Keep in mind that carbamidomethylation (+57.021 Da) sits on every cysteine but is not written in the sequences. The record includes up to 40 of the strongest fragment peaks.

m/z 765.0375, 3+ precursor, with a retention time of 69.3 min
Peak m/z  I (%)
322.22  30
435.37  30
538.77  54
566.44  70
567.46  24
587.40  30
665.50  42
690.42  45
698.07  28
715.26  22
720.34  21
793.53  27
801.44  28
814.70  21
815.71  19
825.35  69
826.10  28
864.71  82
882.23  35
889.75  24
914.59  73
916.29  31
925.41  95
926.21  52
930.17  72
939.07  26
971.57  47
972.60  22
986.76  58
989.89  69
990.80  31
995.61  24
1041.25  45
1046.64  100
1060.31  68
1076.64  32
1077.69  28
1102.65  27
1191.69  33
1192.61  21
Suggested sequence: IVEGSDAEIGMS[+27.9949]PWQVMLFR
Probability: 0.90
Other possibilities: n/a
Modified residues: formylation on S12
Formula: C102H157N25O31S2
Calculated mass: 2292.0919 Da
Precursor mass error: -0.5 ppm
Explained intensity: 55%
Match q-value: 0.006
From protein: Prothrombin (F2, P00734)
Position in protein: 364-383
Taxon: Homo sapiens
Precursor neutral mass: 2292.091 Da
Residues whose order the peaks leave open: I1-V2, E3-E8, P13-W14
Ion assignments:
322.22,y2 +FR
435.37,y3 +L
566.44,y4 +M
665.50,y5 +V
793.53,y6 +Q
1076.64,y8 +PW
1191.69,y9 +S[+27.9949]
690.42,y11^2 +GM
1041.25,y18^2
801.44,b8
914.59,b9 +I
971.57,b10 +G
1102.65,b11 +M
864.71,b16^2
930.17,b17^2 +M
986.76,b18^2 +L
1060.31,b19^2 +F
939.07,y16-H2O^2
567.46,y4+i
972.60,b10+i
1077.69,y8+i
1192.61,y9+i

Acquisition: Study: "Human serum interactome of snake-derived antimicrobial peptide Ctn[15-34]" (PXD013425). Sample source (organism): Homo sapiens. Cleavage enzyme: trypsin. Acquisition: CID on LTQ Orbitrap Velos. The fragment scans are low resolution (about ±0.5 m/z).